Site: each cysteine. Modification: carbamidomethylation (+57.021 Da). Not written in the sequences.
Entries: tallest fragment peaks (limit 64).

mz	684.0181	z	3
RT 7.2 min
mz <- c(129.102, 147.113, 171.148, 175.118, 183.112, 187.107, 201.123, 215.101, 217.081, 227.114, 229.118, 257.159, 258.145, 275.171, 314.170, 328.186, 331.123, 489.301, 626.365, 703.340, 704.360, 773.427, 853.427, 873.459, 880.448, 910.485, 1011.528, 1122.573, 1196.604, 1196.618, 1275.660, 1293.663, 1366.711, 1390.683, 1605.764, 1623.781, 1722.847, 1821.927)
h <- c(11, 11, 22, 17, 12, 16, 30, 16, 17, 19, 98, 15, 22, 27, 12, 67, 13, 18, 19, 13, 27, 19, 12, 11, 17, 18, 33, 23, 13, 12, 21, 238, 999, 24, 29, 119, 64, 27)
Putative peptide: IDVVSENPGQTHFHTIQK
How sure: 0.99
Mods: none
Calculated monoisotopic mass: 2049.0280 Da
Error: +2.2 ppm
Intensity explained: 49%
Precursor neutral mass: 2049.032 Da
Residues the ladder does not order: I1-D2, S5-E6, G9-Q10, T15-I16
Identified fragments: 129.102 y1-H2O | 147.113 y1 | 187.107 internal-VS | 201.123 a2 | 215.101 internal-DV | 217.081 internal-SE | 229.118 b2 | 257.159 y2-H2O | 258.145 y2-NH3 | 275.171 y2 | 314.170 internal-DVV | 328.186 b3 | 331.123 internal-SEN | 489.301 y4 | 626.365 y5 | 704.360 y12²⁺ | 773.427 y6 | 853.427 y15-NH3²⁺ | 910.485 y7 | 1011.528 y8 | 1122.573 y9-NH3 | 1196.618 y10 | 1275.660 y11-H2O | 1293.663 y11 | 1390.683 y12-NH3 | 1605.764 y14-H2O | 1623.781 y14 | 1722.847 y15 | 1821.927 y16

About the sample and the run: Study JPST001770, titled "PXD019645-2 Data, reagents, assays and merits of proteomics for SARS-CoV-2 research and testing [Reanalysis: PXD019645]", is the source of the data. Digestion: trypsin. The instrument in this experiment was Orbitrap Fusion Lumos.